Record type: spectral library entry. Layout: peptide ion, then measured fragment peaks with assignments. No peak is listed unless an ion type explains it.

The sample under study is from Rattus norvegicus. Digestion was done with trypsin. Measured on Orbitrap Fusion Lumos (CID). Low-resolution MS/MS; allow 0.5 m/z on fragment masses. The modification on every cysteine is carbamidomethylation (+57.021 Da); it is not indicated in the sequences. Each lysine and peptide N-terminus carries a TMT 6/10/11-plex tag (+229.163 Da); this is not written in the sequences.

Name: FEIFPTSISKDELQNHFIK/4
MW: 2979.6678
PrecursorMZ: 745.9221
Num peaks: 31
376.28 38 y1
387.36 15 y4²⁺
444.42 10 y5²⁺
489.37 99 y2
490.33 15 y2 iso1
506.28 13 b2
565.02 21 y7²⁺
619.37 22 b3
629.53 22 y8²⁺
636.43 93 y3
637.45 22 y3 iso1
739.34 16 y15³⁺
766.47 53 b4
773.42 83 y4
782.73 100 b16³⁺
788.35 9 y16³⁺
805.27 18 b10²⁺
825.83 47 y17³⁺
831.75 81 b17³⁺
862.62 72 b11²⁺
865.90 8 y10²⁺
870.69 8 y5-NH3
887.54 13 y5
909.19 16 y11²⁺
918.02 23 b12-H2O²⁺
926.93 41 b12²⁺
983.75 38 b13²⁺
1047.57 29 b14²⁺
1051.48 8 b7
1104.90 91 b15²⁺
1108.05 8 y15²⁺
Confidence: 0.99

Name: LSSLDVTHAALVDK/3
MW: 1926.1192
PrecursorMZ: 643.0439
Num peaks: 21
376.23 24 y1
491.32 39 y2
492.31 13 y2 iso1
532.89 11 b8-H2O²⁺
542.02 32 b8²⁺
577.40 56 b9²⁺
590.38 43 y3
591.39 21 y3 iso1
613.02 100 b10²⁺
637.27 16 p-H2O³⁺
669.58 73 b11²⁺
703.43 24 y4
704.54 8 y4 iso1
719.12 42 b12²⁺
745.45 15 b5
774.57 33 y5
775.56 12 y5 iso1
776.60 17 b13²⁺
845.52 16 y6
846.55 6 y6 iso1
945.56 12 b7
Confidence: 0.99

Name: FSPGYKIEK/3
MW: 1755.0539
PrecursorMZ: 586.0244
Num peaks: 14
349.25 8 a1
376.28 18 y1
377.25 19 b1
436.34 7 a2
464.25 22 b2
465.27 6 b2 iso1
505.28 12 y2
570.04 40 y5²⁺ or b6²⁺
579.83 33 p-H2O³⁺
598.49 7 y6²⁺
626.50 11 b7²⁺
646.92 71 y7²⁺
690.68 100 y8²⁺
781.40 4 b5
Confidence: 0.99

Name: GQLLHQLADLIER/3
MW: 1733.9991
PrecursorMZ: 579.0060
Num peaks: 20
389.87 30 b5²⁺
453.95 100 b6²⁺
501.32 9 b7-H2O²⁺
510.51 50 b7²⁺
528.37 16 b3
530.31 30 y4
531.22 10 y4 iso1
545.79 19 b8²⁺
547.74 22 y9²⁺
603.53 34 b9²⁺
641.39 57 b4
642.49 18 b4 iso1
645.35 14 y5
716.39 37 y6 or b11²⁺
778.42 17 b5
829.51 38 y7
830.45 22 y7 iso1
940.53 9 y8-NH3
957.57 26 y8
958.55 12 y8 iso1
Confidence: 0.99

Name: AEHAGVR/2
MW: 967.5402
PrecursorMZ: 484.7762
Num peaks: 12
175.17 15 y1
301.21 5 b1
331.27 3 y3
348.21 20 b5²⁺
430.27 16 b2
475.93 100 p-H2O²⁺
539.29 22 y5 or a3
567.37 10 b3
638.32 4 b4
668.37 5 y6
695.32 7 b5
794.43 25 b6
Confidence: 0.95